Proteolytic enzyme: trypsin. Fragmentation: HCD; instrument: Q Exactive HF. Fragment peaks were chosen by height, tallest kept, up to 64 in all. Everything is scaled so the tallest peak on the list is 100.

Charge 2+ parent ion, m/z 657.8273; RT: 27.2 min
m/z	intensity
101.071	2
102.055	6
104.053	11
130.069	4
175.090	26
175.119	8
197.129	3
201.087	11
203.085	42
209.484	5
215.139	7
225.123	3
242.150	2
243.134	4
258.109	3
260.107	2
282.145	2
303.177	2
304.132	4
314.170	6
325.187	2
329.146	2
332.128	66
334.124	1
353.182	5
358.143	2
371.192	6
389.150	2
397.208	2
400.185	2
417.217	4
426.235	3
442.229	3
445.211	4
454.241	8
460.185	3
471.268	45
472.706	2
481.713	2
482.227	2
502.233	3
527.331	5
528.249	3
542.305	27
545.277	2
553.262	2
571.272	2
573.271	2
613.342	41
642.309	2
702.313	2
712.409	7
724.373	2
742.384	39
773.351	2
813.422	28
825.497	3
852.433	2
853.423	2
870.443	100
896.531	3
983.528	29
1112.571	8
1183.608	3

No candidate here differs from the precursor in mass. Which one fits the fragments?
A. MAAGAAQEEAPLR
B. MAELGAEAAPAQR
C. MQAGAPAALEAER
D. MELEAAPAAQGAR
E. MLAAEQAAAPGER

Select B (MAELGAEAAPAQR).

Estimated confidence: 99%
Marked peaks: 101.071 (Imm-Q); 102.055 (Imm-E); 104.053 (Imm-M); 175.090 (a2); 175.119 (y1); 201.087 (int AE); 203.085 (b2); 215.139 (int EL-CO); 225.123 (int EL-H2O); 242.150 (int LGA); 243.134 (int EL); 258.109 (int GAE); 303.177 (y2); 304.132 (a3); 314.170 (int AEL); 329.146 (int GAEA); 332.128 (b3); 371.192 (int AELG); 417.217 (a4); 445.211 (b4); 454.241 (y4-NH3); 471.268 (y4); 502.233 (b5); 542.305 (y5); 545.277 (a6); 573.271 (b6); 613.342 (y6); 702.313 (b7); 724.373 (y7-H2O); 742.384 (y7); 773.351 (b8); 813.422 (y8); 852.433 (y9-H2O); 853.423 (y9-NH3); 870.443 (y9); 983.528 (y10); 1112.571 (y11); 1183.608 (y12)